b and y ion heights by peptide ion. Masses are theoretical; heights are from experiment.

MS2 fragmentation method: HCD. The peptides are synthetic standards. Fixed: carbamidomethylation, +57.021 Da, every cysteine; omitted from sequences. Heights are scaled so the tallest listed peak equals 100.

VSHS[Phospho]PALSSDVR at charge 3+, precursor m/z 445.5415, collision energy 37
175.119 27 y1
187.108 3 b2
195.111 1 y3++
274.187 100 y2
294.613 2 b5++
324.167 1 b3
389.214 9 y3
422.730 3 y8++
476.246 16 y4
491.165 1 b4
563.278 45 y5
676.362 9 y6
747.400 1 y7
844.452 2 y8

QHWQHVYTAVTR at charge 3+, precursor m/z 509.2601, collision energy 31
175.119 8 y1
266.125 5 b2
276.167 4 y2
359.164 5 b5++
375.235 8 y3
408.699 2 b6++
446.272 21 y4
452.204 9 b3
473.759 12 y8++
547.320 56 y5
580.263 2 b4
630.828 9 y10++
676.331 5 b11++
710.383 100 y6
717.322 5 b5
809.452 22 y7
946.510 9 y8

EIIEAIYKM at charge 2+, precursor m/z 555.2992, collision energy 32
150.058 15 y1
243.134 100 b2
278.153 83 y2
356.218 7 b3
434.236 4 y7++
441.217 79 y3
485.261 5 b4
554.301 29 y4
556.298 13 b5
625.338 79 y5
669.382 2 b6
754.380 92 y6
867.464 82 y7

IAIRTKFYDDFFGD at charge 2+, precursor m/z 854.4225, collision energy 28
134.045 5 y1
185.128 17 b2
191.066 9 y2
298.213 8 b3
338.135 36 y3
454.314 13 b4
485.203 7 y4
554.811 31 b9++
600.230 6 y5
612.325 35 b10++
683.456 22 b6
685.859 100 b11++
759.393 62 b12++
762.362 7 y12++
787.904 20 b13++
797.880 8 y13++
830.525 30 b7
993.588 17 b8
1108.615 34 b9
1223.642 37 b10
1370.710 25 b11

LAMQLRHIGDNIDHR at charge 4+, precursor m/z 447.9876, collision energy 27
156.593 2 y2++
175.119 12 y1
185.128 21 b2
214.106 2 y3++
270.648 3 y4++
312.178 85 y2
327.670 7 y5++
411.546 2 y10+++
413.694 4 y7++
417.221 3 b11+++
425.739 9 b7++
427.205 23 y3
444.228 2 b4
449.241 3 y11+++
470.236 12 y8++
491.927 18 y12+++
535.607 88 y13+++
538.765 3 y9++
540.289 21 y4
559.286 100 y14+++
568.306 9 b10++
616.816 10 y10++
625.327 31 b11++
654.332 10 y5
673.358 13 y11++
737.387 38 y12++
769.359 3 y6
826.380 23 y7
850.472 3 b7

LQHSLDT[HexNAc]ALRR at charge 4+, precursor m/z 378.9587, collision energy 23
175.119 27 y1
242.150 100 b2
258.174 2 y4++
347.680 3 b6++
378.875 25 y8+++
379.209 84 b3
410.238 7 y5++
424.562 13 y9+++
444.304 3 y3
467.751 21 y6++
524.293 6 y7++
567.809 30 y8++
694.352 26 b6

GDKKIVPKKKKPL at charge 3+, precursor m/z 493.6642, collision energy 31
173.056 6 b2
229.155 87 y2
301.151 6 b3
321.203 15 b6++
357.250 15 y3
369.729 6 b7++
371.271 2 y6++
419.797 100 y7++
429.246 15 b4
433.777 26 b8++
469.331 28 y8++
485.345 19 y4
497.824 13 b9++
525.874 38 y9++
542.330 17 b5
561.872 11 b10++
589.921 79 y10++
613.440 34 y5
625.919 40 b11++
641.398 36 b6
653.969 17 y11++
674.445 2 b12++
741.535 9 y6
838.587 21 y7
866.546 2 b8

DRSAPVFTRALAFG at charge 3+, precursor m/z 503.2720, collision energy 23
223.108 15 y2
264.132 4 b5++
294.145 3 y3
430.204 3 b4
515.775 1 b9++
551.294 3 b10++
607.836 21 b11++
626.326 5 b6
643.354 100 b12++
716.888 14 b13++
735.415 2 y7
882.483 2 y8

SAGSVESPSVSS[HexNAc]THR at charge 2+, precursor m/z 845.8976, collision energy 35
159.076 25 b2
175.119 20 y1
216.098 23 b3
303.130 39 b4
312.178 9 y2
402.198 6 b5
703.337 7 y4
790.369 9 y5
1073.522 100 y8
1160.554 44 y9
1289.597 53 y10